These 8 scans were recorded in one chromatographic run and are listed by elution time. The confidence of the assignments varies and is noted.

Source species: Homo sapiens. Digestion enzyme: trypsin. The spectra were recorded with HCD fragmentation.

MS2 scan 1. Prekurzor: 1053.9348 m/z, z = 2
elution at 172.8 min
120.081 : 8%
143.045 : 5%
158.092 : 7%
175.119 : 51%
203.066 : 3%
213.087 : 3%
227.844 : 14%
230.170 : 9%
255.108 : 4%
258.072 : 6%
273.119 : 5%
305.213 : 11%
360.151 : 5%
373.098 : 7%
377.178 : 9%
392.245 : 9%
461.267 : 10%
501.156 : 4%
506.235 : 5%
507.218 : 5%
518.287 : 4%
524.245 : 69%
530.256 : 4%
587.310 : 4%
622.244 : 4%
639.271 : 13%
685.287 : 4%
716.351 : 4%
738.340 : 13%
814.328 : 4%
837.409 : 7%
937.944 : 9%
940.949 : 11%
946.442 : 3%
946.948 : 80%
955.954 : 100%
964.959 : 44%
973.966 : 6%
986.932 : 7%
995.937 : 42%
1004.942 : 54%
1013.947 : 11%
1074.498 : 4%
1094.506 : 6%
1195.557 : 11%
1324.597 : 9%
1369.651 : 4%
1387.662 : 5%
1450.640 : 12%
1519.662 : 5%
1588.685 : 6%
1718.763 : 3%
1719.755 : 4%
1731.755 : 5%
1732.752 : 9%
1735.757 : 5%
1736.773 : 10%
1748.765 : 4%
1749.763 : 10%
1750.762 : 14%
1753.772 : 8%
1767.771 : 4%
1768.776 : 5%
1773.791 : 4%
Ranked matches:
#1 [+304.2071]-SS[+79.9663]GS[+79.9663]ETEQVVDFSDR (confidence 0.98)
Theoretical neutral mass: 2105.8516 Da | Explained intensity: 41% | Source protein: Histone acetyltransferase KAT7 (KAT7, O95251)
Fragment matches: y1 175.119; y3 377.178; y4 524.245; y5 639.271; y6 738.340; y7 837.409; y9 1094.506; y10 1195.557; y11 1324.597; b1 392.245; y1-NH3 158.092; y2-NH3 273.119; y3-NH3 360.151; y4-H2O 506.235; y4-NH3 507.218; y5-NH3 622.244; y13-H3PO4 1450.640; b2-H3PO4 461.267; b3-H3PO4 518.287; b4-H3PO4 685.287; b5-H3PO4 814.328; precursor-H3PO4 2+ 1004.942; immonium F 120.081; intact tag 305.213

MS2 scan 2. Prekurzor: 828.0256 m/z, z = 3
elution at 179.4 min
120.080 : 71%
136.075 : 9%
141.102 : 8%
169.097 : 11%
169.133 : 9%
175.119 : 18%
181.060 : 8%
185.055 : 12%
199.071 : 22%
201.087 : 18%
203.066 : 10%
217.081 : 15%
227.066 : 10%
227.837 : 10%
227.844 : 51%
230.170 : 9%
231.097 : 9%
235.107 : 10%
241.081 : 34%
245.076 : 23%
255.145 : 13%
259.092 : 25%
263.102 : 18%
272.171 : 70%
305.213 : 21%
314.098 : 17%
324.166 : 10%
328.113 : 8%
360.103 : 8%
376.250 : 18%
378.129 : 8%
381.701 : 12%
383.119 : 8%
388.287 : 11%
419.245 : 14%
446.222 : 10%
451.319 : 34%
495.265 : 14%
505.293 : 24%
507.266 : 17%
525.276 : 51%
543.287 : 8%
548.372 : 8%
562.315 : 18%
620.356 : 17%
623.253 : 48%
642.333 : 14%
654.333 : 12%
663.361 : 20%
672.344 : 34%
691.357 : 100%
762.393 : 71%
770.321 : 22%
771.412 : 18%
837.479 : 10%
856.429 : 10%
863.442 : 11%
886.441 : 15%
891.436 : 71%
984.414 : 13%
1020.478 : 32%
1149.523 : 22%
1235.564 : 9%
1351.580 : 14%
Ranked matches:
#1 [+304.2071]-AEGEAEEESDFDVFPSS[+79.9663]PR (confidence 0.95)
Theoretical neutral mass: 2481.0546 Da | Explained intensity: 72% | Source protein: Hsp90 co-chaperone Cdc37-like 1 (CDC37L1, Q7L3B6)
Fragment matches: y1 175.119; y2 272.171; y5 623.253; y6 770.321; y8 984.414; b1 376.250; b2 505.293; b3 562.315; b4 691.357; b5 762.393; b6 891.436; b7 1020.478; b8 1149.523; b10 1351.580; y2-NH3 255.145; y5-H3PO4 525.276; y6-H3PO4 672.344; y7-H3PO4 771.412; y8-H3PO4 886.441; y11-H3PO4 1235.564; a4 663.361; a6 863.442; int SD-H2O 185.055; int ES-H2O 199.071; int EA 201.087; int SD 203.066; int ES 217.081; int EE-CO 231.097; int DF-CO 235.107; int EE-H2O 241.081; int EE 259.092; int DF 263.102; int DFD 378.129; immonium F 120.080; intact tag 305.213

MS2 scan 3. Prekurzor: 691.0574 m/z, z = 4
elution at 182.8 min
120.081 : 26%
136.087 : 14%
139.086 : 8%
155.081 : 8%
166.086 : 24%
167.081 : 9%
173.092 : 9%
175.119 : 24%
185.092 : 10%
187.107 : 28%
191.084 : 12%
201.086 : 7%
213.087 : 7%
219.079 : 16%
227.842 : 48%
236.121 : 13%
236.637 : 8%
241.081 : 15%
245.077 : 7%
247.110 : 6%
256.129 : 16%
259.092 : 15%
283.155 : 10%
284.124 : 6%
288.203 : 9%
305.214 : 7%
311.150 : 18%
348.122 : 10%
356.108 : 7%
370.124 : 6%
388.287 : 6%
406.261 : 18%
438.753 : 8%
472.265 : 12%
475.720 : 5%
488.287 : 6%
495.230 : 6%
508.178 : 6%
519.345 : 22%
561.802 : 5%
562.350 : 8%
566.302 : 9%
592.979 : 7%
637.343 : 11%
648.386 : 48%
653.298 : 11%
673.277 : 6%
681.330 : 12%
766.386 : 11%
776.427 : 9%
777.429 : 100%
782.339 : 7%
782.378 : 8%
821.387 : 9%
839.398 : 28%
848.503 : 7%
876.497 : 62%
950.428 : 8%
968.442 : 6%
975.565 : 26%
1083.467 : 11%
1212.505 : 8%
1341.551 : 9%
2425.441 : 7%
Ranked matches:
#1 [+304.2071]-TLEEVVM[+15.9949]AEEEDEGTDRPGS[+79.9663]PA (confidence 0.99)
Theoretical neutral mass: 2760.2010 Da | Explained intensity: 58% | Source protein: SAC3 domain-containing protein 1 (SAC3D1, A6NKF1)
Fragment matches: y2 187.107; y5 508.178; b1 406.261; b2 519.345; b3 648.386; b4 777.429; b5 876.497; b6 975.565; y3-H3PO4 256.129; y6-H3PO4 566.302; y7-H3PO4 681.330; y8-H3PO4 782.378; y9-H3PO4 839.398; y10-H3PO4 968.442; y11-H3PO4 1083.467; y12-H3PO4 1212.505; y13-H3PO4 1341.551; a5 848.503; int PG 155.081; int AE-CO 173.092; int M[+15.9949]A-CO 191.084; int AE 201.086; int M[+15.9949]A 219.079; int EE-H2O 241.081; int ED 245.077; int VM[+15.9949] 247.110; int EE 259.092; int M[+15.9949]AE 348.122; intact tag 305.214

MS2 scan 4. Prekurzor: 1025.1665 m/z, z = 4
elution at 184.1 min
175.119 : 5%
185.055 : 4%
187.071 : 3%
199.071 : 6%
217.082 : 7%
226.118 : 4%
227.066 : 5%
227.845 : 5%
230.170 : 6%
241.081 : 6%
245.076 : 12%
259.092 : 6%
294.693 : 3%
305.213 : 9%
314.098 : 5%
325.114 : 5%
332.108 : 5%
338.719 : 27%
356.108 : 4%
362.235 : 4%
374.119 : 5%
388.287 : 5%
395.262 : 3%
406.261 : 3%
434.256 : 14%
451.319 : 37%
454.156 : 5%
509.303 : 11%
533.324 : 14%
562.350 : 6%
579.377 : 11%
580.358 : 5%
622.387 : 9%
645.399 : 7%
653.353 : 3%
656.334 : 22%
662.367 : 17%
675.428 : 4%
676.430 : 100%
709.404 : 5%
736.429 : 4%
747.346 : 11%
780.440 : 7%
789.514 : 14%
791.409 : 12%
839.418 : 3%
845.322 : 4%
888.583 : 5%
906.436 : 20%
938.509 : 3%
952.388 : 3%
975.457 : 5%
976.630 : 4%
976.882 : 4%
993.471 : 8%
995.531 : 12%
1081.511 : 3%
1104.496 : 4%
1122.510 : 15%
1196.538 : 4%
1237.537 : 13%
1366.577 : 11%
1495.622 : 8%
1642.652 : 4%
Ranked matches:
#1 [+304.2071]-EVEEDSEDEEM[+15.9949]SEDEEDDS[+79.9663]S[+79.9663]GEEVVIPQK[+304.2071] (confidence 0.35)
#2 [+304.2071]-EVEEDSEDEEM[+15.9949]S[+79.9663]EDEEDDS[+79.9663]SGEEVVIPQK[+304.2071] (confidence 0.35)
#3 [+304.2071]-EVEEDSEDEEM[+15.9949]S[+79.9663]EDEEDDSS[+79.9663]GEEVVIPQK[+304.2071] (confidence 0.30)
These differ only in where the modification sits.
Source protein: Nucleolin (NCL, P19338)
Fragment matches for the first candidate: y1 451.319; y2 579.377; y3 676.430; y3 2+ 338.719; y4 789.514; y4 2+ 395.262; y5 888.583; b1 434.256; b2 533.324; b3 662.367; b4 791.409; b5 906.436; b6 993.471; b7 1122.510; b8 1237.537; b9 1366.577; b10 1495.622; b11 1642.652; y2-NH3 562.350; b6-H2O 975.457; b7-H2O 1104.496; a1 406.261; int GE 187.071; int SE-H2O 199.071; int SE 217.082; int PQ 226.118; int ED-H2O 227.066; int EE-H2O 241.081; int ED 245.076; int EE 259.092; int EDS-H2O 314.098; int EDS 332.108; int EED-H2O 356.108; int EED 374.119; intact tag 305.213

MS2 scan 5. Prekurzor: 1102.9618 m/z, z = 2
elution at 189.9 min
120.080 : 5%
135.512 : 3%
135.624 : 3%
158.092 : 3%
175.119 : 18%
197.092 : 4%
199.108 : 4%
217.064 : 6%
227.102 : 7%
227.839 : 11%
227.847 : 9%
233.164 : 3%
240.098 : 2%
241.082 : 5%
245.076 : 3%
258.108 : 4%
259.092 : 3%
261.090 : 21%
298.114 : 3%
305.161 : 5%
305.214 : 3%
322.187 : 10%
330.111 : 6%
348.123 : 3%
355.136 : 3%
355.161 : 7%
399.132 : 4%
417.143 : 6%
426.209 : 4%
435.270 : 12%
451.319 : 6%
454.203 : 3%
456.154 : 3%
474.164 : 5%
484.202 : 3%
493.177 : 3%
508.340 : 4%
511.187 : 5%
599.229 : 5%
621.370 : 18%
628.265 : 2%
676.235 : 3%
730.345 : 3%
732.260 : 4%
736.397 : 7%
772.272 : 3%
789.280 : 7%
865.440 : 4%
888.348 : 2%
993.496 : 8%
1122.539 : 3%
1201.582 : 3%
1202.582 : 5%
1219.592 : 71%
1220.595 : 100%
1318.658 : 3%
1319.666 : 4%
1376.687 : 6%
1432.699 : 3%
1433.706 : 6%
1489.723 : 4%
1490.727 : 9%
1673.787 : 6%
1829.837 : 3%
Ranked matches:
#1 [+42.0106]-AM[+15.9949]SS[+79.9663]GGSGGGVPEQEDSVLFR (confidence 0.65)
#2 [+42.0106]-AM[+15.9949]SSGGS[+79.9663]GGGVPEQEDSVLFR (confidence 0.25)
#3 [+42.0106]-AM[+15.9949]S[+79.9663]SGGSGGGVPEQEDSVLFR (confidence 0.05)
These differ only in where the modification sits.
Source protein: Survival motor neuron protein (SMN1, Q16637)
Fragment matches for the first candidate: y1 175.119; y2 322.187; y3 435.270; y5 621.370; y6 736.397; y7 865.440; y8 993.496; y9 1122.539; y10 1219.592; y11 1318.658; y13 1432.699; y14 1489.723; b2 261.090; b3 348.123; y1-NH3 158.092; y2-NH3 305.161; y10-H2O 1201.582; y17-NH3 1673.787; b2-CH4SO 197.092; b3-H2O 330.111; b4-H3PO4 417.143; b5-H3PO4 474.164; b9-H3PO4 732.260; b10-H3PO4 789.280; b11-H3PO4 888.348; int PE-CO 199.108; int PE 227.102; int EQ-H2O 240.098; int ED 245.076; int EQ 258.108; int PEQ 355.161; int PEQE 484.202; int PEQED 599.229; immonium F 120.080; y10 isotope 1220.595; y11 isotope 1319.666

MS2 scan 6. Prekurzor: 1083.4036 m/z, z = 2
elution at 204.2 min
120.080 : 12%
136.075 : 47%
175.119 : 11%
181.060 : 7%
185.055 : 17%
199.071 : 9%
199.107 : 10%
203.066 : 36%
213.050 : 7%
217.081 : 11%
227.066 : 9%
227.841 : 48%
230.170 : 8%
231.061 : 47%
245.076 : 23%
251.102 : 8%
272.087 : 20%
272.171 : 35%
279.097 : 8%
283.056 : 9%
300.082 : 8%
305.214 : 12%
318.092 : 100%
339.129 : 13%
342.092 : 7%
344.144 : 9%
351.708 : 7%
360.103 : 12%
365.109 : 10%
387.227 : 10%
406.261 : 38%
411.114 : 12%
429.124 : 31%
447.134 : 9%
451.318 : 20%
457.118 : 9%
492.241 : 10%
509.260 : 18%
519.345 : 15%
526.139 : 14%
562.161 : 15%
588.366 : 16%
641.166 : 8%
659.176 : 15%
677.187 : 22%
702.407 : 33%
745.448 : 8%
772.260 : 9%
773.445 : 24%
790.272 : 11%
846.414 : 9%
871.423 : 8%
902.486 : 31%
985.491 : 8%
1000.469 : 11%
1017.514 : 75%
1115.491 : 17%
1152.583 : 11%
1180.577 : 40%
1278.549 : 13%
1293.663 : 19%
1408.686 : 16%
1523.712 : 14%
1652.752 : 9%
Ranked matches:
#1 [+304.2071]-TLS[+79.9663]NAEDYLDDEDS[+79.9663]D (confidence 0.99)
Theoretical neutral mass: 2164.7935 Da | Explained intensity: 64% | Source protein: Osteoclast-stimulating factor 1 (OSTF1, Q92882)
Fragment matches: b1 406.261; b2 519.345; b5 871.423; b6 1000.469; b7 1115.491; b8 1278.549; y2-H3PO4 203.066; y3-H3PO4 318.092; y4-H3PO4 447.134; y5-H3PO4 562.161; y6-H3PO4 677.187; y7-H3PO4 790.272; b3-H3PO4 588.366; b4-H3PO4 702.407; b5-H3PO4 773.445; b6-H3PO4 902.486; b7-H3PO4 1017.514; b8-H3PO4 1180.577; b9-H3PO4 1293.663; b10-H3PO4 1408.686; b11-H3PO4 1523.712; b12-H3PO4 1652.752; int ED-CO 217.081; int ED-H2O 227.066; int DD 231.061; int ED 245.076; int DY-CO 251.102; int DY 279.097; int DDE-H2O 342.092; int LDD 344.144; int DDE 360.103; immonium Y 136.075; intact tag 305.214

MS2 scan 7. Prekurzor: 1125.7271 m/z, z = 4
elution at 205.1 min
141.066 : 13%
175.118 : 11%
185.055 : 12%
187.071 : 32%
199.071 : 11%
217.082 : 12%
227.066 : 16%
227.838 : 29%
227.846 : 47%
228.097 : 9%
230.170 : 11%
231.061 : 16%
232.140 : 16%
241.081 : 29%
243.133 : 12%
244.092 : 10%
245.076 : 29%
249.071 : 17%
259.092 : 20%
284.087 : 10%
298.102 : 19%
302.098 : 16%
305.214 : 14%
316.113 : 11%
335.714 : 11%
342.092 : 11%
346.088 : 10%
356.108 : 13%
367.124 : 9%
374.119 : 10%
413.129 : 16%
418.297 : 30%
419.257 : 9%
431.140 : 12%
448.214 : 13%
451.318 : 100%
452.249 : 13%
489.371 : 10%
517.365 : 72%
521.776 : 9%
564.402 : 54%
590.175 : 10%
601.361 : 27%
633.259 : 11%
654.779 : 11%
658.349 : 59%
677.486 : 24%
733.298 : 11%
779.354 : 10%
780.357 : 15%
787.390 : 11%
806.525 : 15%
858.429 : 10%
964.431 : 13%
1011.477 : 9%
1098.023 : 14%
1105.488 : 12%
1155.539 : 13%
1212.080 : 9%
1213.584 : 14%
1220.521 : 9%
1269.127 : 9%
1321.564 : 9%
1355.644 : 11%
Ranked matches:
#1 [+304.2071]-NLS[+79.9663]PSQEEAGLEDGVS[+79.9663]GEISDTELEQTDSC[+57.0215]AEPLSEGR (confidence 0.35)
#2 [+304.2071]-NLS[+79.9663]PSQEEAGLEDGVSGEIS[+79.9663]DTELEQTDSC[+57.0215]AEPLSEGR (confidence 0.30)
#3 [+304.2071]-NLS[+79.9663]PSQEEAGLEDGVSGEISDT[+79.9663]ELEQTDSC[+57.0215]AEPLSEGR (confidence 0.15)
#4 something else (confidence 0.20)
These differ only in where the modification sits.
Source protein: Poly(A)-specific ribonuclease PARN (PARN, O95453)
Fragment matches for the first candidate: y1 175.118; y2 232.140; y4 448.214; y6 658.349; y7 787.390; y8 858.429; y10 1105.488; y11 1220.521; y12 1321.564; b1 419.257; b6 1011.477; b3-H3PO4 601.361; intact tag 305.214

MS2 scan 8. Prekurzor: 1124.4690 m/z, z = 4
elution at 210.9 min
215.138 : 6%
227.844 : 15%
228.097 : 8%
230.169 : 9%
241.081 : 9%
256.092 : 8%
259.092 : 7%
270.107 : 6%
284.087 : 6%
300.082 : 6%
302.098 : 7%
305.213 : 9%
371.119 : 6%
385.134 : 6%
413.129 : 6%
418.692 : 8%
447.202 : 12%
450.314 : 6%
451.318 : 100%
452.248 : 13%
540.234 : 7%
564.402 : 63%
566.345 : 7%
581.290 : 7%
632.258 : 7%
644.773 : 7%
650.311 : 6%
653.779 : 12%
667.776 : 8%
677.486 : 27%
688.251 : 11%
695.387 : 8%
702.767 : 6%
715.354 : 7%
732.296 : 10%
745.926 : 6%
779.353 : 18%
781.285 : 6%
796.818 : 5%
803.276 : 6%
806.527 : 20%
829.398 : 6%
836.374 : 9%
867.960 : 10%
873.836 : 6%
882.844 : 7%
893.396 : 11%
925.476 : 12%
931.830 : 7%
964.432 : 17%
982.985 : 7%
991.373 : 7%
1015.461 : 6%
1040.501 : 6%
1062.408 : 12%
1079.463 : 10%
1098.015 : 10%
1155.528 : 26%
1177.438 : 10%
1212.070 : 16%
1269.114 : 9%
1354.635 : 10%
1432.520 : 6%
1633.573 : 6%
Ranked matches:
#1 [+304.2071]-M[+15.9949]ES[+79.9663]EGGADDS[+79.9663]AEEGDLLDDDDNEDRGDDQLELIK[+304.2071] (confidence 0.90)
Theoretical neutral mass: 4493.8599 Da | Explained intensity: 52% | Source protein: Heterogeneous nuclear ribonucleoproteins C1/C2 (HNRNPC, P07910)
Fragment matches: y1 451.318; y2 564.402; y3 677.486; y4 806.527; y10 2+ 745.926; y12 2+ 867.960; b1 452.248; b2 581.290; b6 991.373; b7 1062.408; b8 1177.438; b3-H3PO4 650.311; b4-H3PO4 779.353; b5-H3PO4 836.374; b6-H3PO4 893.396; b7-H3PO4 964.432; b8-H3PO4 1079.463; b11-H3PO4 1432.520; int EE-H2O 241.081; int EE 259.092; int ADD 302.098; intact tag 305.213